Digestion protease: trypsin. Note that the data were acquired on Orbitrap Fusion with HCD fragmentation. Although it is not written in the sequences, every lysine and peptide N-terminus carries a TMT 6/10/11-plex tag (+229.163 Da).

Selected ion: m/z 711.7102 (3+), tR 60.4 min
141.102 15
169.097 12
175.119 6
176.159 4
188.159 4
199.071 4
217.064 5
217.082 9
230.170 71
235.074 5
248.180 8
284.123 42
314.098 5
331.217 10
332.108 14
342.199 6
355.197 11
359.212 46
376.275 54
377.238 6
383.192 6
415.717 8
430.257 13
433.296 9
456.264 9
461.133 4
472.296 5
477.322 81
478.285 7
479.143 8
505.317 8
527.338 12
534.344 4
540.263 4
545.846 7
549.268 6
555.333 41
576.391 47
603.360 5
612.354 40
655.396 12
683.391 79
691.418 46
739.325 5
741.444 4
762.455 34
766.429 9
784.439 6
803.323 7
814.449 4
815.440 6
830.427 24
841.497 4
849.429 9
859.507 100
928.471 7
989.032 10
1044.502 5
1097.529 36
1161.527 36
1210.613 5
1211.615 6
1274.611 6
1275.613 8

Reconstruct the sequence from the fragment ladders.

Neutral mass 2132.109 Da (precursor m/z 711.7102, 3+).

Reading from the C-terminal end, the y series starts at water plus a proton (19.018):
y1 376.275: +357.257 = K(+229.16)
y2 477.322: +101.047 = T
y3 576.391: +99.069 = V
y4 691.418: +115.027 = D
y5 762.455: +71.037 = A
y6 859.507: +97.052 = P
Subtract the last y ion from the whole peptide (MH+): 1273.61 = an open gap

b series read N-terminus first; origin at a proton (1.007):
b1 359.212: +358.205 = E with the terminal +229.16
b2 456.264: +97.052 = P
b3 555.333: +99.069 = V
b4 612.354: +57.021 = G
b5 683.391: +71.037 = A
b6 830.427: +147.036 = M(+15.99)
b 1161.527: +331.100 = an open gap
b 1274.611: +113.084 = L/I

These steps get as far as EPVGAM(ox)[331.100 Da]LPADVTK, leaving the gaps open. Any L could be I.

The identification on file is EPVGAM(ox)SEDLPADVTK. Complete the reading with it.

SED accounts for the 331.100 gap (calc. 331.102).
The whole peptide comes to 2132.108 Da, against 2132.109 measured.

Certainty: 0.99
Fragment ions:
376.275 → y1+
477.322 → y2+
576.391 → y3+
691.418 → y4+
762.455 → y5+
859.507 → y6+
430.257 → y6++
359.212 → b1+
456.264 → b2+
555.333 → b3+
612.354 → b4+
683.391 → b5+
830.427 → b6+
1161.527 → b9+
1274.611 → b10+
841.497 → y6-H2O+
478.285 → y7-NH3++
766.429 → b6-CH4SO+
1097.529 → b9-CH4SO+
1210.613 → b10-CH4SO+
331.217 → a1+
527.338 → a3+
655.396 → a5+
141.102 → int(PA-CO)
169.097 → int(PA)
199.071 → int(SE-H2O)
217.064 → int(M(ox)S-H2O)
217.082 → int(SE)
235.074 → int(M(ox)S)
284.123 → int(PAD)
314.098 → int(SED-H2O)
332.108 → int(SED)
383.192 → int(PADV)
479.143 → int(M(ox)SED)
230.170 → cleaved tag
1211.615 → b10-CH4SO+ M+1
1275.613 → b10+ M+1